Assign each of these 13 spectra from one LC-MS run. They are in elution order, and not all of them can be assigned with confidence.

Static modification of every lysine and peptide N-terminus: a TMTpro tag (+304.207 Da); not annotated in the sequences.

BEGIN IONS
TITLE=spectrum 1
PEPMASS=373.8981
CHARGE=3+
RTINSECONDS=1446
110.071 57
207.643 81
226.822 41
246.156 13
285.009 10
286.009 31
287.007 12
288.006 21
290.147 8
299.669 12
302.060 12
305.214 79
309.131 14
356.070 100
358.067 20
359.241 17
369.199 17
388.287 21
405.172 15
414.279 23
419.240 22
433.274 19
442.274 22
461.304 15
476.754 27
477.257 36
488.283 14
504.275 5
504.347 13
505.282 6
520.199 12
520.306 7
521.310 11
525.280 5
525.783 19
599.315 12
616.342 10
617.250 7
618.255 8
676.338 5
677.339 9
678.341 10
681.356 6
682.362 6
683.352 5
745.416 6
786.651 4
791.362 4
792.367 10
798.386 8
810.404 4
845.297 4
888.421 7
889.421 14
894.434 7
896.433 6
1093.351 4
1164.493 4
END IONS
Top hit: no reliable match

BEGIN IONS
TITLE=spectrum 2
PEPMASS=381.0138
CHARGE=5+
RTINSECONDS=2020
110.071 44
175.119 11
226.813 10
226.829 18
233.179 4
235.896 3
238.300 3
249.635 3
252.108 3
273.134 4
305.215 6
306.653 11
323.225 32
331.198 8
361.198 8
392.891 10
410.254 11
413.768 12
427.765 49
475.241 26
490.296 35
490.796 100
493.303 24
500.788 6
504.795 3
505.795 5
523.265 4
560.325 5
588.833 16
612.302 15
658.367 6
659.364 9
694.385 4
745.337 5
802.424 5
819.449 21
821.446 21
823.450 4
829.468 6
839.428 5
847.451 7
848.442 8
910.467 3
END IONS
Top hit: none found

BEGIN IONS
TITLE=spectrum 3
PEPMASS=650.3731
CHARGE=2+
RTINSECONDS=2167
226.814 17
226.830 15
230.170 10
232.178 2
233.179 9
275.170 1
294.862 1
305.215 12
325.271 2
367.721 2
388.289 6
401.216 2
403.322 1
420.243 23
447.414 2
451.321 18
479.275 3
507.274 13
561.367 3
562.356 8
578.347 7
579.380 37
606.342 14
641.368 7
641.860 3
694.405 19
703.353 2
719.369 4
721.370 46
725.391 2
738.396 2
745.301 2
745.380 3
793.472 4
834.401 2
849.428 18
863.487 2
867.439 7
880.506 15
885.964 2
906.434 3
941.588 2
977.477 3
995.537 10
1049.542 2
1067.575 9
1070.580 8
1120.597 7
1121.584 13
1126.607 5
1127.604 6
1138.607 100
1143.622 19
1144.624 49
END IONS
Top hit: no peptide assigned

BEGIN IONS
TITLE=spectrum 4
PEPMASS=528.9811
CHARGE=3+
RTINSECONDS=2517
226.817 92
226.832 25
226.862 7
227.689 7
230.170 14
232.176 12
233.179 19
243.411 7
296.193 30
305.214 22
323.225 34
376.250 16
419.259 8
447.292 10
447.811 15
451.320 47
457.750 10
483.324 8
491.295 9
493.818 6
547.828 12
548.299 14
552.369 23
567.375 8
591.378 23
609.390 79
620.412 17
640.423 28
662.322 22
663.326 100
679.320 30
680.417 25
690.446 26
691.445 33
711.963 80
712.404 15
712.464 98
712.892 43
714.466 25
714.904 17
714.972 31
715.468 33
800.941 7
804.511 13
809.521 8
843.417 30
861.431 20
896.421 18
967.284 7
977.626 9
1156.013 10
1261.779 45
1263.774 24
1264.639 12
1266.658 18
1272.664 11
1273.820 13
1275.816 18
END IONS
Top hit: no reliable match

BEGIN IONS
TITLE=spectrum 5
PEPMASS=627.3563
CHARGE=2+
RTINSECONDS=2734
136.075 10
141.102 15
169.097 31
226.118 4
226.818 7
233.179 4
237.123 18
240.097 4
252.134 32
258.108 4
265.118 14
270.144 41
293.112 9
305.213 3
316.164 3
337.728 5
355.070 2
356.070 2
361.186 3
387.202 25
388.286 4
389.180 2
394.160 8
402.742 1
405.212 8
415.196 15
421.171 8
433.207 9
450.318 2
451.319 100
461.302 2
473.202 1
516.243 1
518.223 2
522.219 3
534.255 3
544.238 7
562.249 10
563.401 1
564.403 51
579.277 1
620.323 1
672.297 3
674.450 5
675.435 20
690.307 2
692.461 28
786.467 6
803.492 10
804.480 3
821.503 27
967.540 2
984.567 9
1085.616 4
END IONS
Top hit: no reliable match

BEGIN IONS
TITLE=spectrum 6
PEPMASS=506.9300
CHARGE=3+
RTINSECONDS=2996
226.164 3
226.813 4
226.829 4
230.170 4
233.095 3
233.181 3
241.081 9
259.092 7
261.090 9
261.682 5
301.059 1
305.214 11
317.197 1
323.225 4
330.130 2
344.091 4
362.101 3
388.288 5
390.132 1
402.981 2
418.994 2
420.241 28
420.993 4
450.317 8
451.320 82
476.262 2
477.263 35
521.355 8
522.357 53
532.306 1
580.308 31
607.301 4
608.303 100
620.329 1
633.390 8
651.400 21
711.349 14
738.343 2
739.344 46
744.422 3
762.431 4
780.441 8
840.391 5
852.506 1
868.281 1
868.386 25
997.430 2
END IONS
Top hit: unknown

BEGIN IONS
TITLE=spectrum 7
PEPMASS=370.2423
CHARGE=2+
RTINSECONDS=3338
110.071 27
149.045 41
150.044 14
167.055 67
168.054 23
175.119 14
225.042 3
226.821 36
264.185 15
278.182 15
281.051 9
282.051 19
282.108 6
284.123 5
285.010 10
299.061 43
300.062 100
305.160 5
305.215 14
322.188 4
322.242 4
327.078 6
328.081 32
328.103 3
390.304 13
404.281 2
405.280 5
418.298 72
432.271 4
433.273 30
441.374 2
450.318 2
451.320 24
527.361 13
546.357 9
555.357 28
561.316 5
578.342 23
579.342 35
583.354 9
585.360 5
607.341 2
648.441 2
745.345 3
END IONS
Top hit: unassigned

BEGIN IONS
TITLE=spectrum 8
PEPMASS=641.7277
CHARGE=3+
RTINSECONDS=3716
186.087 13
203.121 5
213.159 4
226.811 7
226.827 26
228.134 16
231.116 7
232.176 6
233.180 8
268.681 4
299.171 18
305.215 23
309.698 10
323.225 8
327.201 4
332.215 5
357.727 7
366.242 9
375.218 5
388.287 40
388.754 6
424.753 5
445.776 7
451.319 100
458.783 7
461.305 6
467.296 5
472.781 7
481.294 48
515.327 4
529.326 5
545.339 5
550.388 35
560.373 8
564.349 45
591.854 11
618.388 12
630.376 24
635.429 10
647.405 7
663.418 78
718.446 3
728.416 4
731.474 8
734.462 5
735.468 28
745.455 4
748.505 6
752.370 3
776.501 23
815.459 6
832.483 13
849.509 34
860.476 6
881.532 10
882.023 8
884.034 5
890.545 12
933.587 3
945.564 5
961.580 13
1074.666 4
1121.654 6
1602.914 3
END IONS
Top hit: none found

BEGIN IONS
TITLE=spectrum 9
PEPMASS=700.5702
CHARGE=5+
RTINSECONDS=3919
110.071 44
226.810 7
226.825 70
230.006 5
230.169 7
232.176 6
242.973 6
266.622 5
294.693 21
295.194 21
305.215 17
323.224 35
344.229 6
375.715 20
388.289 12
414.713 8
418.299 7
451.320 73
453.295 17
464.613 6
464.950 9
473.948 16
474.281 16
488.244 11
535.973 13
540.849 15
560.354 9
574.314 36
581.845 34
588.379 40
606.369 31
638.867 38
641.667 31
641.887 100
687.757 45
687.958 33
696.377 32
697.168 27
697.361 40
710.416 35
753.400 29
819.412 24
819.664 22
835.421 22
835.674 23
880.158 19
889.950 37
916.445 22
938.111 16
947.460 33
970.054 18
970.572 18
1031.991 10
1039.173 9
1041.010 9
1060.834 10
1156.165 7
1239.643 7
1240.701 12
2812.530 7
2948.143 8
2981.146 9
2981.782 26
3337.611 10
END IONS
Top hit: unknown

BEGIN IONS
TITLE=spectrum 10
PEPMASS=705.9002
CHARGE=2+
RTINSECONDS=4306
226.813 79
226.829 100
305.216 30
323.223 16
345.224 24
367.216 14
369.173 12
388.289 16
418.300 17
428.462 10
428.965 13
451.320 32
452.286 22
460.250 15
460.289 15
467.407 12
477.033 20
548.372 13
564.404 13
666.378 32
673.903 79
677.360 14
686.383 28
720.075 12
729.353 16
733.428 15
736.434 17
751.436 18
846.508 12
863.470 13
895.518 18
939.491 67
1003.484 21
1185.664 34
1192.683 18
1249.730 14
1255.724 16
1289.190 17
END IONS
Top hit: unidentified

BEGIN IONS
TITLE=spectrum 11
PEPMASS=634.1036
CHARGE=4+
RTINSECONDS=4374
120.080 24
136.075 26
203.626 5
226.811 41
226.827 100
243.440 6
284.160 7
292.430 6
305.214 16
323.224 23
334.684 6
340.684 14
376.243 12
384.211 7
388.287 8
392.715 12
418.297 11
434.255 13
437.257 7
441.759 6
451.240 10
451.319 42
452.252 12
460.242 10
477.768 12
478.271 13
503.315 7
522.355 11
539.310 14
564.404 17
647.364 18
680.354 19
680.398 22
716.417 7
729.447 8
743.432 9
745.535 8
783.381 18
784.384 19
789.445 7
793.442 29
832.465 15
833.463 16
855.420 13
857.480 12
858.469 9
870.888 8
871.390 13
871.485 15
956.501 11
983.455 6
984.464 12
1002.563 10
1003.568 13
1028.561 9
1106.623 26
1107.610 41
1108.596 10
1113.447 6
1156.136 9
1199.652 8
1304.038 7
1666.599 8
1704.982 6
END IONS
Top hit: no reliable match

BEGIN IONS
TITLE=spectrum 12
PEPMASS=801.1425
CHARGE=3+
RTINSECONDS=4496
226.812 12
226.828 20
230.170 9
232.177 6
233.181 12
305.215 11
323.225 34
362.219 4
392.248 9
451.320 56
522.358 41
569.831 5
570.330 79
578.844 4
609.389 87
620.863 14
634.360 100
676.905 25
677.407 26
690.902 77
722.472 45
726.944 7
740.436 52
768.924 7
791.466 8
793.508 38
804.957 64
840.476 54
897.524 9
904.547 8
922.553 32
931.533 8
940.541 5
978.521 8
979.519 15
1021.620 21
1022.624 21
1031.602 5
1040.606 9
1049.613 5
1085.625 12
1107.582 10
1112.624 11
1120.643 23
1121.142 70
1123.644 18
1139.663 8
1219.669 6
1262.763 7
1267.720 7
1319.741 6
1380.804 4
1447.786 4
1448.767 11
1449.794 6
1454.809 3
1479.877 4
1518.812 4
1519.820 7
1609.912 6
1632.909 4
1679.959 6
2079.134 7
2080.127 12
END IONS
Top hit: none found

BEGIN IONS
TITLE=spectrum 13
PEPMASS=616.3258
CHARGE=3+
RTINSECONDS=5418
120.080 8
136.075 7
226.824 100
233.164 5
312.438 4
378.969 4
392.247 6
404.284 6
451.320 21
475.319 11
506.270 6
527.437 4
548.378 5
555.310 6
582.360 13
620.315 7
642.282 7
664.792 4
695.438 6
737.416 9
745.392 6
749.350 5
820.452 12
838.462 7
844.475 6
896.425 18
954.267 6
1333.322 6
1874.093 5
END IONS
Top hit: VAFDTIFENPFSR - 0.99
Elemental formula: C80[13C]7H128N18[15N]2O24
Mass error: -1.6 ppm
Intensity explained: 29%
Cleavages seen: 8 of 12
Protein's organism: Bdellovibrio bacteriovorus
Peak labels:
m/z 120.080: Imm-F
m/z 404.284: b1
m/z 475.319: b2
m/z 506.270: y4
m/z 620.315: y5
m/z 737.416: b4
m/z 749.350: y6
m/z 820.452: b5-H2O
m/z 838.462: b5
m/z 896.425: y7

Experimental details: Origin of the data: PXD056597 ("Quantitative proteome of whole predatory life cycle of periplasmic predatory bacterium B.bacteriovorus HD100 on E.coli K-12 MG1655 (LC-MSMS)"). Species of origin: Bdellovibrio bacteriovorus HD100. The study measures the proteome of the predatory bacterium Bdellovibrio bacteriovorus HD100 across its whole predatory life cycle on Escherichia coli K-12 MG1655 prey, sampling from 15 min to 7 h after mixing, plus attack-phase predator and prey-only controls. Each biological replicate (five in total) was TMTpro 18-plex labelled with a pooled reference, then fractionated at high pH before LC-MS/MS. Sample conditions: strain: HD100 and K-12 MG1655; material: cell pellet; genotype: wild type; medium: Ca/HEPES buffer. The enzyme used for digestion was trypsin. Mass spectrometer: Orbitrap Fusion Lumos.